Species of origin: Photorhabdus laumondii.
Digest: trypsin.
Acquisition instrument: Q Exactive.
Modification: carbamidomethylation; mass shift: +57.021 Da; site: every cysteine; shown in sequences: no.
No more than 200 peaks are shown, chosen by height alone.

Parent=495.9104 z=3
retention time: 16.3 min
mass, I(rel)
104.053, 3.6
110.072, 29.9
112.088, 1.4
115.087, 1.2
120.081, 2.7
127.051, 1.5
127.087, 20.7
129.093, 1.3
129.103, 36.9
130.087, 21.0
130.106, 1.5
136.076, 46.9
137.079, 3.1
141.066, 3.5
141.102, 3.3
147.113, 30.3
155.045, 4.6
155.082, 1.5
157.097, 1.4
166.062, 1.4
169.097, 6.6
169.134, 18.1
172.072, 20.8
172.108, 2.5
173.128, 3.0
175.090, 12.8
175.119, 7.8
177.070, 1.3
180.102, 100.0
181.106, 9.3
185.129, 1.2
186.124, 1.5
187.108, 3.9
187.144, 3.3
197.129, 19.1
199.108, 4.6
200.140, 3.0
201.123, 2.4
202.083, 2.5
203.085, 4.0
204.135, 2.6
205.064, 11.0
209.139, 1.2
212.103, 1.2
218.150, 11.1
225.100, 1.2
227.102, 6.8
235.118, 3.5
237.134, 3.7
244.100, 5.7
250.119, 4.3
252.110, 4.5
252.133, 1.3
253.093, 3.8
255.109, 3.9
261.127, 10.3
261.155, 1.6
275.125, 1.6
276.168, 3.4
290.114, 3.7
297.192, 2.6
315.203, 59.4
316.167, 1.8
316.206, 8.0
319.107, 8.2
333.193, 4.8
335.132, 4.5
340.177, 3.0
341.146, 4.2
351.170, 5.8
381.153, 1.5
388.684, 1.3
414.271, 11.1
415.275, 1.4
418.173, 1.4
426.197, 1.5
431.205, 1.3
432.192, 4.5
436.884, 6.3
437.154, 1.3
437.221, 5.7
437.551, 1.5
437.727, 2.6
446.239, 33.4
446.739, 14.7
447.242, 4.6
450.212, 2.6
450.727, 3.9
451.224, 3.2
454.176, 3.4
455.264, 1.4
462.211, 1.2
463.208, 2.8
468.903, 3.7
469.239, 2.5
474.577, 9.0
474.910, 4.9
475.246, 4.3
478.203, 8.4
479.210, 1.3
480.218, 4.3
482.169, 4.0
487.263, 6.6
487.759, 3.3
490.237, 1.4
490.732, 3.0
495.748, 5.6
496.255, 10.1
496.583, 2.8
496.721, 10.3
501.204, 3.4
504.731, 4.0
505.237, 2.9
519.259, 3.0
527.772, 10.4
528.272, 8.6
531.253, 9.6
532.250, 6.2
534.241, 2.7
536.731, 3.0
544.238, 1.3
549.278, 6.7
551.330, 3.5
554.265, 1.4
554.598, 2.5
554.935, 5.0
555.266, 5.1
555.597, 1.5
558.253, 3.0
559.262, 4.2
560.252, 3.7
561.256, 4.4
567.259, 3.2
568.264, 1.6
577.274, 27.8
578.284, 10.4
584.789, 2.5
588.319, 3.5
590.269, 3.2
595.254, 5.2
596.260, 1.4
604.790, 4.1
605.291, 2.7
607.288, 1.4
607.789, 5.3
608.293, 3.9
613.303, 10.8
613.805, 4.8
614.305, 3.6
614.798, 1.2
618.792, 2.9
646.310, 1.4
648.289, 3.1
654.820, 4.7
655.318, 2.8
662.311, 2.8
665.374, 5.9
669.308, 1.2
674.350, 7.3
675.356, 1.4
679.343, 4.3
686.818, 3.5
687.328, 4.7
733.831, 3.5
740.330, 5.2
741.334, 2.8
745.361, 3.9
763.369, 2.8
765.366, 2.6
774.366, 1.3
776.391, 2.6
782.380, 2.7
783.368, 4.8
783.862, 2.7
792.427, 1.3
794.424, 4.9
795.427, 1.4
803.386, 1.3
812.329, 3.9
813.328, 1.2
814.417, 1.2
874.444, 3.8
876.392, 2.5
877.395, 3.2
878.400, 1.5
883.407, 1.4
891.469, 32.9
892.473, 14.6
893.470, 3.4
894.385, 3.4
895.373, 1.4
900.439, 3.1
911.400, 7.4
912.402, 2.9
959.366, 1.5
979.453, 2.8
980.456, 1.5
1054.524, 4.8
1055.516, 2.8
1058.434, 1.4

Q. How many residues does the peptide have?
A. Its length is 13 residues.

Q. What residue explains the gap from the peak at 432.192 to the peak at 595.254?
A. The spacing of 163.062 matches tyrosine (Y), whose residue mass is 163.063.

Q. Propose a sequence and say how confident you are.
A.
1. LM[+15.9949]GNYPENHVPAK (confidence 99%)

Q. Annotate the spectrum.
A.
- y3, 315.203
- immonium Y, 136.076
- y1-H2O, 129.103
- y8 2+, 446.239
- y8, 891.469
- y1, 147.113
- immonium H, 110.072
- PENHV internal, 577.274
- y1-NH3, 130.087
- GN internal, 172.072
- b2-CH4SO, 197.129
- y8 2+ isotope, 446.739
- y8 isotope, 892.473
- y2, 218.150
- y4, 414.271
- M[+15.9949]G internal, 205.064
- y11 2+, 613.303
- y9 2+, 527.772
- PENHV internal isotope, 578.284
- b2, 261.127
- b5-CH4SO, 531.253
- precursor-CH4SO 3+, 474.577
- y9 2+ isotope, 528.272
- PENH internal, 478.203
- M[+15.9949]GN internal, 319.107
- y3 isotope, 316.206
- PE internal, 227.102
- PA internal, 169.097
- b5-CH4SO isotope, 532.250
- y6, 665.374
- b5, 595.254
- y7, 794.424
- precursor-CH4SO 3+ isotope, 474.910
- y9, 1054.524
- y6 2+, 333.193
- y11 2+ isotope, 613.805
- y12 2+ isotope, 687.328
- y12-CH4SO 2+, 654.820
- PE-CO internal, 199.108
- y8 2+ 2nd isotope, 447.242
- NH internal, 252.110
- GNY internal, 335.132
- b4, 432.192
- ENHV internal, 480.218
- precursor-CH4SO 3+ 2nd isotope, 475.246
- PEN internal, 341.146
- y11-NH3 2+, 604.790
- M[+15.9949]GNY internal, 482.169
- y8-NH3, 874.444
- HV internal, 237.134
- immonium M, 104.053
- y11 2+ 2nd isotope, 614.305
- y5, 551.330
- y12 2+, 686.818
- y5 2+, 276.168
- y8 2nd isotope, 893.470
- PA-CO internal, 141.102
- a5, 567.259
- immonium Y isotope, 137.079
- b9 2+, 536.731
- y9-NH3 2+, 519.259
- y2-H2O, 200.140
- y12-CH4SO 2+ isotope, 655.318
- y9 isotope, 1055.516
- y11-NH3 2+ isotope, 605.291
- y3-H2O, 297.192
- y10 2+, 584.789
- y2-NH3, 201.123
- a5 isotope, 568.264
- ENH internal, 381.153
- y1-H2O isotope, 130.106
- y7 isotope, 795.427
- y4 isotope, 415.275
- precursor-NH3 3+, 490.237
- b5 isotope, 596.260
- M[+15.9949]G-CO internal, 177.070
- PENH internal isotope, 479.210
- HV-CO internal, 209.139
- y11 2+ 3rd isotope, 614.798